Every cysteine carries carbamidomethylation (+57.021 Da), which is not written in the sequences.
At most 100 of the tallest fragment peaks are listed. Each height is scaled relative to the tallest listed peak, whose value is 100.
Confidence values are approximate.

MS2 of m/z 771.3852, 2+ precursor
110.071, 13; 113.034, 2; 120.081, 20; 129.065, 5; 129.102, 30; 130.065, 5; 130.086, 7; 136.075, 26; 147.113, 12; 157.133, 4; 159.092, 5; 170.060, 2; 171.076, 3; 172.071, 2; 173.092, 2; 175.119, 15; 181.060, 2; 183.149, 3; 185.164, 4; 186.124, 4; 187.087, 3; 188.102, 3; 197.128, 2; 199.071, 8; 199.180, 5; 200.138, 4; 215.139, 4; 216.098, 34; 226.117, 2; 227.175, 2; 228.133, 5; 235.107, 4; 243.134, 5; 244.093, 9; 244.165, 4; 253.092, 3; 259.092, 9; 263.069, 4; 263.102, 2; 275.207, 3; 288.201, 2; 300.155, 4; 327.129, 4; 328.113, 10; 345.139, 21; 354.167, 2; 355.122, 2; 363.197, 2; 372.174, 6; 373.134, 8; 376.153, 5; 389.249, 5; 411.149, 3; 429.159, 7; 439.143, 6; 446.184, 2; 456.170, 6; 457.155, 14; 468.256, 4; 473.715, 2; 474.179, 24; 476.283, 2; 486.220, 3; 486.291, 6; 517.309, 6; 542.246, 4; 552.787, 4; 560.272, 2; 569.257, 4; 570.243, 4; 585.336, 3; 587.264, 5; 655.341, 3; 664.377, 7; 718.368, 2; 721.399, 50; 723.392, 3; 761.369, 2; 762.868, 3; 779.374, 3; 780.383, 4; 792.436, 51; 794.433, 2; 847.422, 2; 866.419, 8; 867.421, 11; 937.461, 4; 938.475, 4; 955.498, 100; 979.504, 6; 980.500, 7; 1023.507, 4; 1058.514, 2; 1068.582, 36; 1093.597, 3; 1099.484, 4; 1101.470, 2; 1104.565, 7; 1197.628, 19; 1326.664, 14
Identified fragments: 120.081 (imm F), 129.065 (int AG), 136.075 (imm Y), 175.119 (y1), 188.102 (a2), 197.128 (int TL-18), 199.071 (b2-17), 215.139 (int TL), 216.098 (b2), 235.107 (int YA), 243.134 (int EI), 244.093 (int NE), 259.092 (int EE), 288.201 (y2), 327.129 (b3-18), 328.113 (b3-17), 345.139 (b3), 354.167 (int EEI-18), 355.122 (int NEE-18), 372.174 (int EEI), 373.134 (int NEE), 389.249 (y3), 446.184 (a4), 456.170 (b4-18), 457.155 (b4-17), 474.179 (b4), 486.220 (int NEEI), 517.309 (y4), 569.257 (b5-18), 570.243 (b5-17), 587.264 (b5), 664.377 (y5), 721.399 (y6), 762.868 (precursor-17^2), 792.436 (y7), 938.475 (y8-17), 955.498 (y8), 1068.582 (y9), 1197.628 (y10), 1326.664 (y11)
Sequence: TNEEIYAGFQTLR
Match confidence: 99%
Modifications: none | Formula: C68H104N18O23 | Intensity explained: 68% | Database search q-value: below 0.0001 | From protein: Prefoldin subunit 2 (100113907, A0A7M7GB15) | Measured neutral mass: 1540.756 Da

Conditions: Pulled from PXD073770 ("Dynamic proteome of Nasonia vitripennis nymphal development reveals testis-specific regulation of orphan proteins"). Taxonomy: Nasonia vitripennis. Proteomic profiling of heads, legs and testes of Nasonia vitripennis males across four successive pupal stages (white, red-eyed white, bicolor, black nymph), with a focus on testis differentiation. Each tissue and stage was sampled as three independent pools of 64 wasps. Proteins were subjected to digestion with trypsin. The instrument used was Q Exactive HF.